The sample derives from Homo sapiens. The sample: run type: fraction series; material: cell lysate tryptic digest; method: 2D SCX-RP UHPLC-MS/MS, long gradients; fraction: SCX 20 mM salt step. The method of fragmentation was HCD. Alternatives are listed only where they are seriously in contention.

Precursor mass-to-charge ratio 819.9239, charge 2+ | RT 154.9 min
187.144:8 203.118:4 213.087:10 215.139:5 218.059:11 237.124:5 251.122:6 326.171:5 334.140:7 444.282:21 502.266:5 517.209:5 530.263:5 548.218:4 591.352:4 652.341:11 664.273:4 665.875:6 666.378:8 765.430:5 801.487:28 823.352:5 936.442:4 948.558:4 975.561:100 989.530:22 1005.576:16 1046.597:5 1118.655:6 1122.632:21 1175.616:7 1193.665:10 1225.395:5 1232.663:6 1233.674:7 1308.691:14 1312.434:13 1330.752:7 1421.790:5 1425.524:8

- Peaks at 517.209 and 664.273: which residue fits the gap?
  The interval measures 147.064 and matches phenylalanine (F), residue mass 147.068.

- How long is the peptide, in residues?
  Length: 15 residues.

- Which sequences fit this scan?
  1. GC(cam)LDAFPLLSAYVGR	0.99

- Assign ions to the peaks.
  652.341 y6 | 765.430 y7 | 975.561 y9 | 1122.632 y10 | 1193.665 y11 | 1308.691 y12 | 1421.790 y13 | 218.059 b2 | 517.209 b5 | 664.273 b6 | 334.140 internal DAF

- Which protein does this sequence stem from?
  Glutathione S-transferase P (GSTP1, P09211), residues 169 to 183.

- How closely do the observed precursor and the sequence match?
  Referenced to the computed m/z of 819.9191, the error is +5.9 ppm.

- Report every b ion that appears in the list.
  b2, b5 and b6.

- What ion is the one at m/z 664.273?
  m/z 664.273 is b6: the first 6 residues (GCLDAF), charge 1+.